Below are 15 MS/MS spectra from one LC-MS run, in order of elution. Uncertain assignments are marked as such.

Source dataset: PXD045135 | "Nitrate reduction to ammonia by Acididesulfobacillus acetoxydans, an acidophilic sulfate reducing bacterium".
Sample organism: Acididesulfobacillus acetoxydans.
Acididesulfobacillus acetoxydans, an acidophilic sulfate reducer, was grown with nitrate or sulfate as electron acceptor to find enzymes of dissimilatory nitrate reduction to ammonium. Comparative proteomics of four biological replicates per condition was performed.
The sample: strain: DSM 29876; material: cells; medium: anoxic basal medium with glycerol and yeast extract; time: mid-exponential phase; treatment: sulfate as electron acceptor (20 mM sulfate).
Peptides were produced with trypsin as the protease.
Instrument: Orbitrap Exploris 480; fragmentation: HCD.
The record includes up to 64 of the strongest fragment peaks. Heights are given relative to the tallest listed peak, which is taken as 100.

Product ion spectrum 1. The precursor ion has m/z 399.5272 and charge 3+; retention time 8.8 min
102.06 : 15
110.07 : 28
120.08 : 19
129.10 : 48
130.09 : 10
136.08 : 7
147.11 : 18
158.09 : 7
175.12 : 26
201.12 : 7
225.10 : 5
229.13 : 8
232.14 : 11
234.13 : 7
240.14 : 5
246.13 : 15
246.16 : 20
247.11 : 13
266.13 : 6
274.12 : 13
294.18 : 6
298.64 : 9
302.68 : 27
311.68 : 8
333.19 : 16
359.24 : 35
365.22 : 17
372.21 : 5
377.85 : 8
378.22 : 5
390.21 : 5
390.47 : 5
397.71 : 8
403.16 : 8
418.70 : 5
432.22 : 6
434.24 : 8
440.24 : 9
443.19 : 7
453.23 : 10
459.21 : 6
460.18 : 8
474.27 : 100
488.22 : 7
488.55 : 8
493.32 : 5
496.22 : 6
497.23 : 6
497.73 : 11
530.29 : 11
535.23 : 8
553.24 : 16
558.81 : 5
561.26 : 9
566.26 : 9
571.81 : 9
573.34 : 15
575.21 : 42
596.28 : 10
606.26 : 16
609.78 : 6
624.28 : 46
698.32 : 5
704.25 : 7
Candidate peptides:
1. QYE[-18.0106]GDEKAFK (tentative, 60%)
2. QYEGD[-18.0106]EKAFK (doubtful, 15%)
3. QYEGDE[-18.0106]KAFK (doubtful, 15%)
Too few site-determining ions to place the modification firmly.
Marked peaks (first sequence):
- 147.11: y1
- 294.18: y2
- 365.22: y3
- 493.32: y4
- 311.68: y5++
- 397.71: y7++
- 453.23: y8++
- 403.16: b3
- 460.18: b4
- 575.21: b5
- 704.25: b6
- 129.10: y1-H2O
- 130.09: y1-NH3
- 302.68: y5-H2O++
- 274.12: b2-H2O
- 443.19: b8-H2O++
- 102.06: imm. E
- 120.08: imm. F
- 136.08: imm. Y

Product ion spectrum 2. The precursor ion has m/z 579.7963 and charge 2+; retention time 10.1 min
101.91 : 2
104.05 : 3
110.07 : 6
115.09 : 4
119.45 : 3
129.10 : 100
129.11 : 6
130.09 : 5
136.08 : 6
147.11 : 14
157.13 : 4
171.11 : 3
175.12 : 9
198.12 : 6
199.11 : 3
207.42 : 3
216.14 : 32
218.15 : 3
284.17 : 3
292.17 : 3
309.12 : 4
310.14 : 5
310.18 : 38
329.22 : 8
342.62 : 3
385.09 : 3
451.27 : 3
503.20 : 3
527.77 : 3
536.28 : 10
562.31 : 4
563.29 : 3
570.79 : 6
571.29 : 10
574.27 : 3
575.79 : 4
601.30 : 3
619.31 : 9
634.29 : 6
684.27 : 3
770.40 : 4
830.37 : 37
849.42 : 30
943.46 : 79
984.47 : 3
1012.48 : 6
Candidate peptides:
1. SKID[-18.0106]GGPPDYK (leaning, 80%)
2. SKIDGGPPD[-18.0106]YK (doubtful, 10%)
Too few site-determining ions to place the modification firmly.
Marked peaks (first sequence):
- 147.11: y1
- 310.18: y2
- 619.31: y5
- 830.37: y8
- 943.46: y9
- 536.28: y10++
- 216.14: b2
- 329.22: b3
- 849.42: b9
- 1012.48: b10
- 129.10: y1-H2O
- 130.09: y1-NH3
- 292.17: y2-H2O
- 601.30: y5-H2O
- 527.77: y10-NH3++
- 198.12: b2-H2O
- 199.11: b2-NH3
- 570.79: p-H2O++
- 309.12: int(D[-18.0106]GGP)
- 310.14: int(PPD)
- 136.08: imm. Y

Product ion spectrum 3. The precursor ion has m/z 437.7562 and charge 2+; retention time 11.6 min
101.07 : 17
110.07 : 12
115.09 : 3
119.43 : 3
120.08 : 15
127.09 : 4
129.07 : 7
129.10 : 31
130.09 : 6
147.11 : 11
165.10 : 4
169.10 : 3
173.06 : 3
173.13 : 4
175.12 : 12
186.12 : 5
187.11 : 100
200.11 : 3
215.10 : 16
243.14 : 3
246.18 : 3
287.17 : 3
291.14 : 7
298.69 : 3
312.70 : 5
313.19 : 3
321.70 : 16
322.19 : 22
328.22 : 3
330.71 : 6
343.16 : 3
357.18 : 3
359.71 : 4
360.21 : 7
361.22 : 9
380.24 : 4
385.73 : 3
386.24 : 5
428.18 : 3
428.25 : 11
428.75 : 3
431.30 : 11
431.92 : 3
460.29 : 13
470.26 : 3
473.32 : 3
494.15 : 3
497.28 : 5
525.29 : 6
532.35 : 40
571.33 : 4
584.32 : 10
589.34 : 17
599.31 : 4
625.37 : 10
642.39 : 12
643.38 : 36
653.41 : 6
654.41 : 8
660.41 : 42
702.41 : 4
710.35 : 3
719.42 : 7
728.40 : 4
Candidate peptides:
1. DVQTGKVK (confident, 99%)
Chemical formula: C37H67N11O13; Cleavages seen: 6 of 7; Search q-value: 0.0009; Residues the ladder does not order: G5-K6
Marked peaks:
- 147.11: y1
- 246.18: y2
- 431.30: y4
- 532.35: y5
- 660.41: y6
- 330.71: y6++
- 380.24: y7++
- 215.10: b2
- 343.16: b3
- 728.40: b7
- 129.10: y1-H2O
- 130.09: y1-NH3
- 642.39: y6-H2O
- 643.38: y6-NH3
- 321.70: y6-H2O++
- 322.19: y6-NH3++
- 187.11: a2
- 428.75: p-H2O++
- 186.12: int(GK)
- 287.17: int(TGK)
- 386.24: int(TGKV)
- 101.07: imm. Q

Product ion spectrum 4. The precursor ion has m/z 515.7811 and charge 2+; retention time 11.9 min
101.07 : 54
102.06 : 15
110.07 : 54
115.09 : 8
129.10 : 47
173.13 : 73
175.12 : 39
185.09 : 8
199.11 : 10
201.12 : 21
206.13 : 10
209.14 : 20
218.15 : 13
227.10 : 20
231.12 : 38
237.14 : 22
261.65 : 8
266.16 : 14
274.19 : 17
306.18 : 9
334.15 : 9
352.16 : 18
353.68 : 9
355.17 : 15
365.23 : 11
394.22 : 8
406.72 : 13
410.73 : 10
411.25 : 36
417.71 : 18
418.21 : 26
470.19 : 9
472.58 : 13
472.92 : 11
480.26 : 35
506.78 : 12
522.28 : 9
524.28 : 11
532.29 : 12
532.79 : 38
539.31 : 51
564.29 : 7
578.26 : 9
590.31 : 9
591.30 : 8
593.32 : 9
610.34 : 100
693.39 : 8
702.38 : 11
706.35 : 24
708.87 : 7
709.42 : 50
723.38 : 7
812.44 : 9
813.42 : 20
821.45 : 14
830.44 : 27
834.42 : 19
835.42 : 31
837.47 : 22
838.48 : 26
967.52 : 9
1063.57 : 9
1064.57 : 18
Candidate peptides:
1. TVQQDLQKA (doubtful, 30%)
Marked peaks:
- 218.15: y2
- 702.38: y6
- 830.44: y7
- 201.12: b2
- 813.42: b7
- 812.44: y7-H2O
- 406.72: y7-H2O++
- 173.13: a2
- 506.78: p-H2O++
- 101.07: imm. Q

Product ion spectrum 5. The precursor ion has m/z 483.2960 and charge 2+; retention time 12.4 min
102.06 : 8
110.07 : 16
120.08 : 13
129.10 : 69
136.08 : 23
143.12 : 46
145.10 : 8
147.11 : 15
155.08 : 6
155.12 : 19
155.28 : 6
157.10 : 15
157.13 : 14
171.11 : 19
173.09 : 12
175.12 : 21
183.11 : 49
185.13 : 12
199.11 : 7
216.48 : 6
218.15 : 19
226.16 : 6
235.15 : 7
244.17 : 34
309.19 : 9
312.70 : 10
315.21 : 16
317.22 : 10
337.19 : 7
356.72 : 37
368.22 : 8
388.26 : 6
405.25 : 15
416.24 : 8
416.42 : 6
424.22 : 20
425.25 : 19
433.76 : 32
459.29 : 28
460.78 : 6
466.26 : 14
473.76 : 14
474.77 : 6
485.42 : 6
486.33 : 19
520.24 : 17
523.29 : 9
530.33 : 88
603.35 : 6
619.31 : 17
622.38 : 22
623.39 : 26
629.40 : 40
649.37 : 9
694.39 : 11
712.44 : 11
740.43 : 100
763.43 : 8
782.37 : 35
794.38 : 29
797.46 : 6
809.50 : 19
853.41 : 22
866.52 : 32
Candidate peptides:
1. VGPT[-18.0106]VAAAVAK (fairly confident, 90%)
Chemical formula: C44H76N12O12; Cleavages seen: 10 of 10; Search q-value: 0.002; Residues the ladder does not order: none
Marked peaks:
- 147.11: y1
- 218.15: y2
- 317.22: y3
- 388.26: y4
- 459.29: y5
- 530.33: y6
- 629.40: y7
- 315.21: y7++
- 712.44: y8
- 356.72: y8++
- 809.50: y9
- 405.25: y9++
- 866.52: y10
- 433.76: y10++
- 157.10: b2
- 337.19: b4
- 649.37: b8
- 425.25: y10-NH3++
- 129.10: a2
- 226.16: a3
- 309.19: a4

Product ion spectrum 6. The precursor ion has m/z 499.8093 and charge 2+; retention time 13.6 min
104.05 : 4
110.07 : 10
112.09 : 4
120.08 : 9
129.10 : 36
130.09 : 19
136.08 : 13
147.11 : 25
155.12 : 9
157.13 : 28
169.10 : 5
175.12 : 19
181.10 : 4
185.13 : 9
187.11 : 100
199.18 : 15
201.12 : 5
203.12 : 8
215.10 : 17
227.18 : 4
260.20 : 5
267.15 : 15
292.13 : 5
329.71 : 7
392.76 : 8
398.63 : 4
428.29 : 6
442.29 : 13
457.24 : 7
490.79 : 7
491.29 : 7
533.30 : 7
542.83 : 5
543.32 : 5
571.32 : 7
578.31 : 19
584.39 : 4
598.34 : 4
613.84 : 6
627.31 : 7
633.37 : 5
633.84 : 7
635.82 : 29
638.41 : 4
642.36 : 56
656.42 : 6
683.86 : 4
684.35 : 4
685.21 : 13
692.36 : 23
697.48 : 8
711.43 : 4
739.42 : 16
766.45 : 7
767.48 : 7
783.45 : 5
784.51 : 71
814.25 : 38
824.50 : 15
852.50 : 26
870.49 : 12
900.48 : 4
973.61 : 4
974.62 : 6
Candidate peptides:
1. DVSLRPALK (confident, 99%)
Chemical formula: C44H79N13O13; Cleavages seen: 7 of 8; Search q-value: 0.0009; Residues the ladder does not order: P6-A7
Marked peaks:
- 147.11: y1
- 260.20: y2
- 428.29: y4
- 584.39: y5
- 697.48: y6
- 784.51: y7
- 392.76: y7++
- 442.29: y8++
- 215.10: b2
- 571.32: b5
- 739.42: b7
- 852.50: b8
- 129.10: y1-H2O
- 130.09: y1-NH3
- 767.48: y7-NH3
- 187.11: a2
- 543.32: a5
- 824.50: a8
- 157.13: int(AL-CO)
- 169.10: int(PA)
- 185.13: int(AL)
- 201.12: int(SL)
- 112.09: imm. R-NH3

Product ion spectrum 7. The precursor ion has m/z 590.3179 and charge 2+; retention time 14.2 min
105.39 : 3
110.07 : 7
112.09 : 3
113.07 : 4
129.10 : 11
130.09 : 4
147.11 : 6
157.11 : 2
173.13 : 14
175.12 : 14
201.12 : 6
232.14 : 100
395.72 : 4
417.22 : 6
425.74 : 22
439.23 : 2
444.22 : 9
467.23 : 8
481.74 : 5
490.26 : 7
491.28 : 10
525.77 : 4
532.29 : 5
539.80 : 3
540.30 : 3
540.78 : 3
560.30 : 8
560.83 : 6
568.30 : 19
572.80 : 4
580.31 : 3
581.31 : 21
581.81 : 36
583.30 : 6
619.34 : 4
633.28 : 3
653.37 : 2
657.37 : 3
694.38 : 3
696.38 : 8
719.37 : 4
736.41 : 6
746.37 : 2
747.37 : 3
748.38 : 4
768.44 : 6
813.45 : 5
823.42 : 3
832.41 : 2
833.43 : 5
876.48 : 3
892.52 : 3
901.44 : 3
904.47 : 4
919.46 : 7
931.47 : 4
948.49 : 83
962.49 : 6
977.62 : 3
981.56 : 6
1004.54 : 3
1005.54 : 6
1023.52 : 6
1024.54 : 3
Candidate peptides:
1. TVEHIRPDGR (confident, 99%)
Chemical formula: C49H82N18O16; Cleavages seen: 8 of 9; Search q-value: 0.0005; Residues the ladder does not order: P7-D8
Marked peaks:
- 175.12: y1
- 232.14: y2
- 444.22: y4
- 425.74: y7++
- 490.26: y8++
- 539.80: y9++
- 201.12: b2
- 467.23: b4
- 580.31: b5
- 736.41: b6
- 948.49: b8
- 157.11: y1-H2O
- 583.30: y5-NH3
- 696.38: y6-NH3
- 417.22: y7-NH3++
- 962.49: y8-NH3
- 481.74: y8-NH3++
- 931.47: b8-NH3
- 173.13: a2
- 439.23: a4
- 581.31: p-H2O++
- 581.81: p-NH3++
- 110.07: imm. H
- 112.09: imm. R-NH3
- 540.30: y9++ 13C

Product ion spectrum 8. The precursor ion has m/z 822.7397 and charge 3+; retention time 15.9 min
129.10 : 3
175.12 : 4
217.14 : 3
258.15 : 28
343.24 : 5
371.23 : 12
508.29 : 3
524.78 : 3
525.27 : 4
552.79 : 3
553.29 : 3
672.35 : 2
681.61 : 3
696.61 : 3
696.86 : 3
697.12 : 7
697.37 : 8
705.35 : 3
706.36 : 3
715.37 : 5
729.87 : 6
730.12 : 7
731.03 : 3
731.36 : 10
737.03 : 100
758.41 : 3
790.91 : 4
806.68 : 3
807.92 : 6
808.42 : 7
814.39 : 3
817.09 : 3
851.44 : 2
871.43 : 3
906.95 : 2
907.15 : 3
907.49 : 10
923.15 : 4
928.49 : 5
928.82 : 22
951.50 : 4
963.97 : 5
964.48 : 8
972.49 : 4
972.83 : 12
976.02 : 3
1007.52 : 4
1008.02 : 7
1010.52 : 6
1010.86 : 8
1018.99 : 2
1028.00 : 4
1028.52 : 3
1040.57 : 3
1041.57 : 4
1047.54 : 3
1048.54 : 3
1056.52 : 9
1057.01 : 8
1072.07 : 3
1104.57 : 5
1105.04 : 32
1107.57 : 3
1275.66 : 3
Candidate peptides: not identified

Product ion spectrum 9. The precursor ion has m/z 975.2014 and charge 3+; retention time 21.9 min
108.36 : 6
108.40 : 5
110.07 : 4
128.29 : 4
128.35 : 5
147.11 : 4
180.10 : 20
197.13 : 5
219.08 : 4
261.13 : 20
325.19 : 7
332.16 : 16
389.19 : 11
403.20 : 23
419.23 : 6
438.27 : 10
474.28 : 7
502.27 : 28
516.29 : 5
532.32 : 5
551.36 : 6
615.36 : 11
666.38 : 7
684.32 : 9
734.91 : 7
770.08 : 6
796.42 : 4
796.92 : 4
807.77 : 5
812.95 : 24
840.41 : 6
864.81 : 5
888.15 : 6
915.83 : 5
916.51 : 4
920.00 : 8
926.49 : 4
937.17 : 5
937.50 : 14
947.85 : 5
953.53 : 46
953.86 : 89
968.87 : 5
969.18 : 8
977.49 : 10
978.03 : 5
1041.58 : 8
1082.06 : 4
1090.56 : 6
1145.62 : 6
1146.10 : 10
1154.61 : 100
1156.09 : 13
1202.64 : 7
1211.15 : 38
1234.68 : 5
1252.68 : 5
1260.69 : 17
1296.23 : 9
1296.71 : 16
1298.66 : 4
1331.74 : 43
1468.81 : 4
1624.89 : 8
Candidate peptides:
1. IM[+15.9949]AAVLPEKDVDGVHPVNRGYILSGQK picked at isotope +1 (confident, 99%)
Chemical formula: C129H212N36O39S; Cleavages seen: 13 of 26; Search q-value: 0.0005; Residues the ladder does not order: P7-D10, V11-D12, G13-V14, P16-I22, S24-Q26
Marked peaks:
- 147.11: y1
- 419.23: y4
- 532.32: y5
- 1331.74: y12
- 666.38: y12++
- 1468.81: y13
- 734.91: y13++
- 1624.89: y15
- 812.95: y15++
- 920.00: y17++
- 1154.61: y21++
- 1211.15: y22++
- 1260.69: y23++
- 888.15: y25+++
- 937.17: y26+++
- 261.13: b2
- 332.16: b3
- 403.20: b4
- 502.27: b5
- 615.36: b6
- 1298.66: b12
- 796.42: b15++
- 1252.68: b23++
- 1145.62: y21-H2O++
- 1146.10: y21-NH3++
- 1202.64: y22-NH3++
- 197.13: b2-CH4SO
- 438.27: b5-CH4SO
- 551.36: b6-CH4SO
- 1234.68: b12-CH4SO
- 474.28: a5
- 953.53: p-CH4SO+++
- 968.87: p-H2O+++
- 969.18: p-NH3+++
- 219.08: int(M[+15.9949]A)
- 389.19: int(M[+15.9949]AAV)
- 684.32: int(PEKDVD)
- 110.07: imm. H
- 796.92: b15++ 13C
- 937.50: y26+++ 13C
- 953.86: p-CH4SO+++ 13C

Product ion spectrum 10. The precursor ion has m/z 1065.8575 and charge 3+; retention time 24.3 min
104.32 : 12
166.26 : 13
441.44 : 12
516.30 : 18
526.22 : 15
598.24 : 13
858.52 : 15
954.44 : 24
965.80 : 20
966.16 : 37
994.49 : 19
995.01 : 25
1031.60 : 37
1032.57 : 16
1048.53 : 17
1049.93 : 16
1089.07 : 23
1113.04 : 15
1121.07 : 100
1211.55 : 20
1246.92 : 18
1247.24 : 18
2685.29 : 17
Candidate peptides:
1. GQDPAGNASGVPGVGGDDLNGVNDPSLKM[+15.9949]VNVK picked at isotope +1 (tentative, 55%)
Marked peaks:
- 1031.60: y9
- 516.30: y9++
- 994.49: y19++
- 1121.07: y22++
- 526.22: b6
- 954.44: b11
- 1089.07: y22-CH4SO++

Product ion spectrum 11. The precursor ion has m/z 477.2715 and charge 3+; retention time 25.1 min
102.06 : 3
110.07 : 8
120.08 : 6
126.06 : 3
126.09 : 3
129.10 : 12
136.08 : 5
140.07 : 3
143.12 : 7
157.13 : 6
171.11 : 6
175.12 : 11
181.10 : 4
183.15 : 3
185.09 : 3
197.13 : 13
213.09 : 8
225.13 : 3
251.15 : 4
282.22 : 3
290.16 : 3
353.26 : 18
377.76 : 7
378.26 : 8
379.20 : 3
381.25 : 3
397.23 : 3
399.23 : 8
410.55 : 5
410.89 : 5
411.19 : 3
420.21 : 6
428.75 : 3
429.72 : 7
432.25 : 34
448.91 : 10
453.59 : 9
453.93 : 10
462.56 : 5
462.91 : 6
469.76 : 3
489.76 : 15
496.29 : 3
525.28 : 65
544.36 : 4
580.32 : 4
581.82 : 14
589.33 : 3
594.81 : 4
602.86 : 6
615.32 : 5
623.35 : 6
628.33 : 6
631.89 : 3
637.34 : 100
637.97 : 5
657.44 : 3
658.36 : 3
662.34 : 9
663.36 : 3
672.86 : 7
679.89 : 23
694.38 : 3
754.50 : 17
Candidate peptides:
1. AIT[-18.0106]LADAIYRGQR (fairly confident, 90%)
Chemical formula: C63H104N20O18; Cleavages seen: 7 of 12; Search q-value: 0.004; Residues the ladder does not order: A7-Q12
Marked peaks:
- 175.12: y1
- 432.25: y7++
- 489.76: y8++
- 525.28: y9++
- 581.82: y10++
- 623.35: y11++
- 679.89: y12++
- 453.59: y12+++
- 381.25: b4
- 662.34: y5-NH3
- 157.13: a2
- 353.26: a4
- 136.08: imm. Y
- 453.93: y12+++ 13C

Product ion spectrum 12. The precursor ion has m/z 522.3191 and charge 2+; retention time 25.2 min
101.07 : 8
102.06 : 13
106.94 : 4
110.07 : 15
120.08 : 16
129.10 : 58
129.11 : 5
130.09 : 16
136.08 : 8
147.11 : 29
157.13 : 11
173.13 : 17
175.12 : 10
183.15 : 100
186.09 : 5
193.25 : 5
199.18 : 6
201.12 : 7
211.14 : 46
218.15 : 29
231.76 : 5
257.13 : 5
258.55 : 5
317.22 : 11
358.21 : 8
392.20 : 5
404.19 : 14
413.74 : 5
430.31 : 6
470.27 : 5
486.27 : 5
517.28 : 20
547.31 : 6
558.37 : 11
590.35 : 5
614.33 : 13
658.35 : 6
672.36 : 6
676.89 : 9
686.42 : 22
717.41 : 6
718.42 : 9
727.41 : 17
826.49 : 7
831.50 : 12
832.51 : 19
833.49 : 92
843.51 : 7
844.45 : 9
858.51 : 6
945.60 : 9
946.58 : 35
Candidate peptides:
1. PLFQQIVAK (confident, 99%)
Chemical formula: C50H82N12O12; Cleavages seen: 8 of 8; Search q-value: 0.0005; Residues the ladder does not order: none
Marked peaks:
- 147.11: y1
- 218.15: y2
- 317.22: y3
- 430.31: y4
- 558.37: y5
- 686.42: y6
- 833.49: y7
- 946.58: y8
- 211.14: b2
- 358.21: b3
- 486.27: b4
- 614.33: b5
- 727.41: b6
- 826.49: b7
- 129.10: y1-H2O
- 130.09: y1-NH3
- 201.12: y2-NH3
- 183.15: a2
- 257.13: int(QQ)
- 404.19: int(FQQ)
- 517.28: int(LFQQ)
- 101.07: imm. Q
- 120.08: imm. F

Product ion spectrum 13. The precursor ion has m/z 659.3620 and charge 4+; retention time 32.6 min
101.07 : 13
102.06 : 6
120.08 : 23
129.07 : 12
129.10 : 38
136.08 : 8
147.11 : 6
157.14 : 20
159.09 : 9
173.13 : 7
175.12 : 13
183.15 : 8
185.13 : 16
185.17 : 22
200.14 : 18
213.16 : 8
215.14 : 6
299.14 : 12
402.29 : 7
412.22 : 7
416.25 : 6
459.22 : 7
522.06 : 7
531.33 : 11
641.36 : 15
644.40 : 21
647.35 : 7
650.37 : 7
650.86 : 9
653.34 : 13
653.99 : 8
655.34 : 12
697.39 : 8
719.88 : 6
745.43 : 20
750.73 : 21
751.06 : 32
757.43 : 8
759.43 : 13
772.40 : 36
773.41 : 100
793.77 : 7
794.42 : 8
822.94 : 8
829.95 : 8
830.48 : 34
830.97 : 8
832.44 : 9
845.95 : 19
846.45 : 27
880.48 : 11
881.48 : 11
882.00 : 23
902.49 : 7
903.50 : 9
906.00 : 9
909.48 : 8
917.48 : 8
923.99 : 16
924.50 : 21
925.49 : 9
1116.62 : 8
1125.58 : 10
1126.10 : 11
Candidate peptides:
1. AIAKPAEQRYATAGDFLADLEKVR picked at isotope +1 (fairly confident, 90%)
Chemical formula: C117H189N33O36; Cleavages seen: 10 of 23; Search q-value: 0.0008; Residues the ladder does not order: A1-I2, A3-K4, P5-T12, A13-D15, F16-L17, K22-V23
Marked peaks:
- 175.12: y1
- 402.29: y3
- 531.33: y4
- 644.40: y5
- 759.43: y6
- 830.48: y7
- 1125.58: y20++
- 750.73: y20+++
- 185.13: b2
- 650.86: b12++
- 772.40: b15++
- 157.14: a2
- 101.07: imm. Q
- 102.06: imm. E
- 120.08: imm. F
- 136.08: imm. Y
- 751.06: y20+++ 13C

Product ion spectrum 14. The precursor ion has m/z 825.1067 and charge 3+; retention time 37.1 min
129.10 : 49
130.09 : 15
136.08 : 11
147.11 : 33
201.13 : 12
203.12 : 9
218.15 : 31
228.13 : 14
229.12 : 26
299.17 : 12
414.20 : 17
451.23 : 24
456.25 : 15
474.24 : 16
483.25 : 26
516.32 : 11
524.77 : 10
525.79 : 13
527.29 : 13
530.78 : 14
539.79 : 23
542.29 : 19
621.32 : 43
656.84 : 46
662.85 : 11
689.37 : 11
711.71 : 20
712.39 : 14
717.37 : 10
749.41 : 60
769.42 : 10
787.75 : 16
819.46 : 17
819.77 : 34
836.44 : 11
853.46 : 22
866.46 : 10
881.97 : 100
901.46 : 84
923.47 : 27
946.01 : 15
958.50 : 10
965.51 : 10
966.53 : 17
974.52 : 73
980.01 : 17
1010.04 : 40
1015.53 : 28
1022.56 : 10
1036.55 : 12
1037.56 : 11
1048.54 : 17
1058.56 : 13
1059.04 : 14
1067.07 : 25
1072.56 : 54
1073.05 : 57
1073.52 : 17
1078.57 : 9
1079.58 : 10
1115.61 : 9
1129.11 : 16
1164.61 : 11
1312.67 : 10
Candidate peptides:
1. MVKDVHRDLQ[+0.9840]TIYALFPSGPGK (leaning, 75%)
Marked peaks:
- 147.11: y1
- 542.29: y6
- 689.37: y7
- 1036.55: y10
- 474.24: b4
- 866.46: b7
- 836.44: b14++
- 1058.56: b18++
- 129.10: y1-H2O
- 130.09: y1-NH3
- 203.12: a2
- 136.08: imm. Y

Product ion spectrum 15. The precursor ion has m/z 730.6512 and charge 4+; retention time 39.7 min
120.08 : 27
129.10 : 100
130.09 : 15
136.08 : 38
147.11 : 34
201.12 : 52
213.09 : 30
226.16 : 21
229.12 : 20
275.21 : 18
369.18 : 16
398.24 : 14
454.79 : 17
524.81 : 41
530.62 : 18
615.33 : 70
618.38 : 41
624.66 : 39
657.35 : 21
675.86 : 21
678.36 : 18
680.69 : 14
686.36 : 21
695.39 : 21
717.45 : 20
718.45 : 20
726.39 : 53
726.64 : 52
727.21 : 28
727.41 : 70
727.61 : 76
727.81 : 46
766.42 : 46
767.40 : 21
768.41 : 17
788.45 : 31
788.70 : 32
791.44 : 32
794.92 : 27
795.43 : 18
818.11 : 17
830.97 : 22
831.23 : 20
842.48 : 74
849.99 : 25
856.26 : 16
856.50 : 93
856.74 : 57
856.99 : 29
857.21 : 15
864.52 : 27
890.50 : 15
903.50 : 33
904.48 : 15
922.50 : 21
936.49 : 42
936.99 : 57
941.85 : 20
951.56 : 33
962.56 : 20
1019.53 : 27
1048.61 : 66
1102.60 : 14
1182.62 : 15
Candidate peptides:
1. SAALQQKLRVDSSALPAYEVLEMATVK picked at isotope +1 (fairly confident, 90%)
Chemical formula: C128H216N34O41S; Cleavages seen: 7 of 26; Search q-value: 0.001; Residues the ladder does not order: S1-K7, L8-L15, P16-A17, Y18-E19, E22-V26
Marked peaks:
- 147.11: y1
- 678.36: y6
- 791.44: y7
- 890.50: y8
- 1182.62: y10
- 675.86: y12++
- 727.41: b7
- 129.10: y1-H2O
- 130.09: y1-NH3
- 201.12: y4-NH3++
- 136.08: imm. Y